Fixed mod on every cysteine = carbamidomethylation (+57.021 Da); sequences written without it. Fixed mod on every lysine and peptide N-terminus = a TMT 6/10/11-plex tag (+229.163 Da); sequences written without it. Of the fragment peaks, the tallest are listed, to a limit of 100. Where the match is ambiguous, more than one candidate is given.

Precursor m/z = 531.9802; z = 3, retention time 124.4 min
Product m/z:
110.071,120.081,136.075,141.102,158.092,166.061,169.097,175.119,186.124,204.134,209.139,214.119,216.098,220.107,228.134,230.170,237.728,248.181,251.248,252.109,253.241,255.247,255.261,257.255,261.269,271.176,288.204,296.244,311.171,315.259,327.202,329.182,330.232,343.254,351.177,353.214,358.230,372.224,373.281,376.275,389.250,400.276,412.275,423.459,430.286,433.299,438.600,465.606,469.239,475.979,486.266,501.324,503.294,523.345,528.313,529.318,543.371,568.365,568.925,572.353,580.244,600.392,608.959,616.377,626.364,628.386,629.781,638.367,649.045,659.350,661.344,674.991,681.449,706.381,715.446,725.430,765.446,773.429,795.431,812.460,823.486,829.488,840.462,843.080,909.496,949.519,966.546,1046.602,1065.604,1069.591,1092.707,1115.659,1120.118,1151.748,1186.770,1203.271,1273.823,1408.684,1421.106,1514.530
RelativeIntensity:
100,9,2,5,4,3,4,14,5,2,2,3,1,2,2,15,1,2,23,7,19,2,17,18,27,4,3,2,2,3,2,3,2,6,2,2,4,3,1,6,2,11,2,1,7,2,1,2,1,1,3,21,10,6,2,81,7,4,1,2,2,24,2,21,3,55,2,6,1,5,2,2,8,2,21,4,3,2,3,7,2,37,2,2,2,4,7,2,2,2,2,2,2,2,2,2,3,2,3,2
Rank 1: LGEVHNVLNTLR
Match probability: 99%
PTMs: only the fixed ones; Precursor mass error: -0.9 ppm; Share of listed intensity explained: 65%; Cleavages seen: 11 of 11; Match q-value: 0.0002; Protein match: Centrosomal protein of 70 kDa (MGAL_10B085899, A0A8B6E6F1); Location: 436-447; Organism: Mytilus galloprovincialis; Precursor neutral mass: 1592.919 Da; Order not shown by the fragments: none
Peak annotations: 175.12 [y1+], 288.20 [y2+], 389.25 [y3+], 503.29 [y4+], 616.38 [y5+], 715.45 [y6+], 358.23 [y6++], 829.49 [y7+], 966.55 [y8+], 343.25 [b1+], 400.28 [b2+], 529.32 [b3+], 628.39 [b4+], 765.45 [b5+], 158.09 [y1-NH3+], 271.18 [y2-NH3+], 372.22 [y3-NH3+], 186.12 [y3-H2O++], 486.27 [y4-NH3+], 812.46 [y7-NH3+], 949.52 [y8-NH3+], 315.26 [a1+], 501.32 [a3+], 600.39 [a4+], 214.12 [internal NV], 216.10 [internal NT], 228.13 [internal LN], 252.11 [internal HN], 311.17 [internal LNT-H2O], 327.20 [internal NVL], 329.18 [internal LNT], 351.18 [internal VHN], 110.07 [Imm-H], 230.17 [tag ion]

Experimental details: The sample material stems from Mytilus galloprovincialis. Experimental condition: run type: fraction series; material: gills; mixed conditions: control, solvent control (acetone) and TDCPP 10 µg/L at 7 and 28 days; extract: high pH reversed-phase peptide fraction; fraction: fraction 7. The sample was digested using trypsin. MS/MS acquired on LTQ Orbitrap Elite.